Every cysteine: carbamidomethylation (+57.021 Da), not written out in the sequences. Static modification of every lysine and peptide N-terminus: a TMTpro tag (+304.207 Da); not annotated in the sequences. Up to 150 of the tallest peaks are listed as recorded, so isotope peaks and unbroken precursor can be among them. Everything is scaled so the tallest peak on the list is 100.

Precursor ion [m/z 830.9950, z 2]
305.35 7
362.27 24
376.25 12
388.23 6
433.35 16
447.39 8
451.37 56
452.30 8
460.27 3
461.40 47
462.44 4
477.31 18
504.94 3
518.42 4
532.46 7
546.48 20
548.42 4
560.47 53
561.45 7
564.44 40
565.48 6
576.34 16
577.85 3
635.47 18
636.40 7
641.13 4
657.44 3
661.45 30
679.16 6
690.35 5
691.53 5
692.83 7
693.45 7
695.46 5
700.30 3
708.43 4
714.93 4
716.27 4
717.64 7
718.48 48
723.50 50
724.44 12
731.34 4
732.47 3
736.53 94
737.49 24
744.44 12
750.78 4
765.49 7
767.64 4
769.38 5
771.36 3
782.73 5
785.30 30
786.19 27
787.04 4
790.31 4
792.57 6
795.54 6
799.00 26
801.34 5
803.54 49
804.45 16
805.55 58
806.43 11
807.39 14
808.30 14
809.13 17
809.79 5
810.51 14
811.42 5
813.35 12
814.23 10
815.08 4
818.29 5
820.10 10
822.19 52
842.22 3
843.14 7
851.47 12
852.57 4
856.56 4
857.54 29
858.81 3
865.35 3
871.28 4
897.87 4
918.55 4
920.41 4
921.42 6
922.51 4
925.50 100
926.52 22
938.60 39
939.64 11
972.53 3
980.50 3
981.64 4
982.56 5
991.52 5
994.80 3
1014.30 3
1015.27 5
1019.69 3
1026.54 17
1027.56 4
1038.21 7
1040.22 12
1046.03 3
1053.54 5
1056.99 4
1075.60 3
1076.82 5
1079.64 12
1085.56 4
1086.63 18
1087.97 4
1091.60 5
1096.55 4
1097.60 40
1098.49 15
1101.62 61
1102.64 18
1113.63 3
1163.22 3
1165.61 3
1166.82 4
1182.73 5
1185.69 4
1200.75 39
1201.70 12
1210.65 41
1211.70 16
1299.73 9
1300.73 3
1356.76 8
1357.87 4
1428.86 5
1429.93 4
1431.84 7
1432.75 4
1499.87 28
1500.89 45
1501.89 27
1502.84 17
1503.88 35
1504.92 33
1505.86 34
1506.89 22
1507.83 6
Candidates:
  GVVYSDTALK (prob. 0.99)
Modified residues: only the fixed ones
Chemical formula: C63[13C]14H127N13[15N]4O22
Monoisotopic mass: 1659.9693 Da
Precursor error: +3.7 ppm
Matched intensity: 52%
Taxon: Rattus norvegicus
Precursor neutral mass: 1659.975 Da
Order not shown by the fragments: none
Peaks accounted for: b1 = 362.27, a2 or y1-18 = 433.35, y1 = 451.37, y1 M+1 = 452.30, b2 = 461.40, b2 M+1 = 462.44, a3 = 532.46, y2-18 = 546.48, b3 = 560.47, b3 M+1 = 561.45, y2 = 564.44, y2 M+1 = 565.48, y3 = 635.47, y3 M+1 = 636.40, a4 = 695.46, y4-18 = 718.48, b4 = 723.50, b4 M+1 = 724.44, y4 = 736.53, y4 M+1 = 737.49, b5-18 = 792.57, b5 = 810.51, b5 M+1 = 811.42, precursor-18^2+ = 822.19, y5 = 851.47, y5 M+1 = 852.57, b6 = 925.50, b6 M+1 = 926.52, y6 = 938.60, y6 M+1 = 939.64, b7 = 1026.54, b7 M+1 = 1027.56, b8-18 = 1079.64, b8 = 1097.60, b8 M+1 = 1098.49, y7 = 1101.62, y7 M+1 = 1102.64, y8 = 1200.75, y8 M+1 = 1201.70, b9 = 1210.65, b9 M+1 = 1211.70, y9 = 1299.73, y9 M+1 = 1300.73

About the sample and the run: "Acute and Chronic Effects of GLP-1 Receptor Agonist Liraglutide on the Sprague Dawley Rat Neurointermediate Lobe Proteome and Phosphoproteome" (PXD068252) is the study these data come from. The sample originates from Rattus norvegicus. Trypsin digestion, TMTpro 16-plex labelling, high pH reversed-phase fractionation (20 fractions), optional TiO2/FeNTA phosphopeptide enrichment, nano-LC-MS/MS on Orbitrap Fusion Lumos. Proteins were proteolysed with trypsin. Spectra were acquired by CID fragmentation; the instrument was Orbitrap Fusion Lumos. Fragment masses are of low resolution, good to about 0.5 m/z.